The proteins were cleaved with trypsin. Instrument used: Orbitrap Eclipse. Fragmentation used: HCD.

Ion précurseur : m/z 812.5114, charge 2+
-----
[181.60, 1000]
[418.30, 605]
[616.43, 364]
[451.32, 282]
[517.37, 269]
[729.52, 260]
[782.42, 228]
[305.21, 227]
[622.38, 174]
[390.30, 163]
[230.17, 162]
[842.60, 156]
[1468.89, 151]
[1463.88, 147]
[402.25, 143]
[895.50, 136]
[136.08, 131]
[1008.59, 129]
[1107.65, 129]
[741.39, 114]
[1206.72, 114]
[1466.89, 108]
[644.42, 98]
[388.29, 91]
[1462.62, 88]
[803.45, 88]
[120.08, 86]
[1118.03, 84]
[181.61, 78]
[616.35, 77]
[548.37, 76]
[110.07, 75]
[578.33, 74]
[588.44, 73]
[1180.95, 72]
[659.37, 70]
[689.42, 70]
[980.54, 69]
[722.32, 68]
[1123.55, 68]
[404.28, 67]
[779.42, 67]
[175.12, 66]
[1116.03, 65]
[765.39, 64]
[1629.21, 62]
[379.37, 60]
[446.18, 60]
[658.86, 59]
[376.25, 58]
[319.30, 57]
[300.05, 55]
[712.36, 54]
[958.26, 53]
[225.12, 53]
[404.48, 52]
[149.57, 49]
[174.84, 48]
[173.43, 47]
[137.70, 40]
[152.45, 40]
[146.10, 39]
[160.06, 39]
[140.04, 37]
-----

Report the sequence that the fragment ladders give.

Precursor m/z 812.5114, charge 2+, neutral mass 1623.008 Da.

y series, reading in from the C-terminus, initial value water plus a proton (19.018):
y1 451.32: +432.30 = K(+304.21)
y3 622.38: +171.06 = a gap consistent with G + N
y4 782.42: +160.04 = C(+57.02)
y5 895.50: +113.08 = L/I
y6 1008.59: +113.09 = L/I
y7 1107.65: +99.06 = V
y8 1206.72: +99.07 = V
Difference between MH+ and the last y ion: 417.30 = L/I with the terminal +304.21

b series, reading in from the N-terminus, initial value a proton (1.007):
b1 418.30: +417.29 = L/I with the terminal +304.21
b2 517.37: +99.07 = V
b3 616.43: +99.06 = V
b4 729.52: +113.09 = L/I
b5 842.60: +113.08 = L/I

These singly charged ions give only part of the sequence: [+304.2071]-LVVLLC[+57.0215][gap 171.06]K[+304.2071]. Leu and Ile weigh the same, so both are written L.

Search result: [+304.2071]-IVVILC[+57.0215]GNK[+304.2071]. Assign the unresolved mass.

171.06: GN, 171.064 by calculation
The whole peptide comes to 1623.004 Da, against 1623.008 measured.

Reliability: 0.99
Peaks accounted for: 305.21 is tag ion, 390.30 is a1, 418.30 is b1, 451.32 is y1, 517.37 is b2, 588.44 is a3, 616.43 is b3, 622.38 is y3, 729.52 is b4, 765.39 is y4-NH3, 782.42 is y4, 842.60 is b5, 895.50 is y5, 1008.59 is y6, 1107.65 is y7, 1206.72 is y8